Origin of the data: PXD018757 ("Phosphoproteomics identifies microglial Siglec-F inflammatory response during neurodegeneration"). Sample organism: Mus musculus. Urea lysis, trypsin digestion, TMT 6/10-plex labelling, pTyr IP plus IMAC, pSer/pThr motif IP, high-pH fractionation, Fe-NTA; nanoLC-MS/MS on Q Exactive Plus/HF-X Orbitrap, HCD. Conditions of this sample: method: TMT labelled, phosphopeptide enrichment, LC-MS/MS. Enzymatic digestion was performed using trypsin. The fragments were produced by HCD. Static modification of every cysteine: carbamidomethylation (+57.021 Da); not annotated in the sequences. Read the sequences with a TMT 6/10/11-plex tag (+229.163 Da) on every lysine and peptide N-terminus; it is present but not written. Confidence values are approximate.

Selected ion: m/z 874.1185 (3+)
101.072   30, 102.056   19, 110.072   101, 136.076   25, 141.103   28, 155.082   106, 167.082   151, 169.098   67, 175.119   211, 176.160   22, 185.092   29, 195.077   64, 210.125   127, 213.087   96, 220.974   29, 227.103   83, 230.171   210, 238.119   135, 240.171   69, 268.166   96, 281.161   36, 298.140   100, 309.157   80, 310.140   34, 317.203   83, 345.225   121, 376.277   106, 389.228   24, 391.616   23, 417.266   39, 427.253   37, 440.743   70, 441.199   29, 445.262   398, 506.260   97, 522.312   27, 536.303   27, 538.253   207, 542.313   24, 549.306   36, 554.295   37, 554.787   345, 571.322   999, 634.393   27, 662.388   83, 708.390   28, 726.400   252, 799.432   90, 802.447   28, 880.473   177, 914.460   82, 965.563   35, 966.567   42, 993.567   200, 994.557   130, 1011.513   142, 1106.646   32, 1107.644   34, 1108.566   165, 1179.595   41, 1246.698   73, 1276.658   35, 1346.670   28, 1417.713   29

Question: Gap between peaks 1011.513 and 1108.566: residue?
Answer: The distance between the peaks is 97.053, which fits the residue mass of proline (P), 97.053.

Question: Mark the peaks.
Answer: 175.119 [y1 +R], 345.225 [y3 +AV], 571.322 [y5 +PE], 799.432 [y7 +LD], 914.460 [y8 +D], 1011.513 [y9 +P], 506.260 [y9++], 1108.566 [y10 +P], 554.787 [y10++], 1179.595 [y11 +A], 1276.658 [y12 +P], 317.203 [b1 +S], 445.262 [b2 +Q], 542.313 [b3 +P], 726.400 [b5 +PS], 880.473 [b7 +PG], 993.567 [b8 +L], 1106.646 [b9 +I], 554.295 [y5-NH3], 427.253 [b2-H2O], 708.390 [b5-H2O], 1246.698 [b11-H3PO4], 417.266 [a2], 965.563 [a8], 141.103 [int PA-CO], 155.082 [int PG], 167.082 [int PS-H2O], 169.098 [int PA], 185.092 [int PS], 213.087 [int PD], 227.103 [int PE], 268.166 [int PGL], 298.140 [int PEA], 310.140 [int PPD], 441.199 [int PDLD], 538.253 [int PPDLD], 549.306 [int PPSPGL], 101.072 [Imm-Q], 102.056 [Imm-E], 230.171 [whole tag], 966.567 [a8 isotope], 1107.644 [b9 isotope]

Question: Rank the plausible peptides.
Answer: {"SQPPSPGLIAS[Phospho]PAPPDLDPEAVR": 0.99}

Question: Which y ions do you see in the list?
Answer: y1, y3, y5, y7, y8, y9, y10, y11 and y12.

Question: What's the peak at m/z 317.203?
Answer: It is b1 at m/z 317.203: the first residue (S), charge 1+.

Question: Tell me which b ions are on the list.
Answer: b1, b2, b3, b5, b7, b8 and b9.

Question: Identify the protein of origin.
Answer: Rootletin (Crocc, Q8CJ40), residues 1479 to 1501.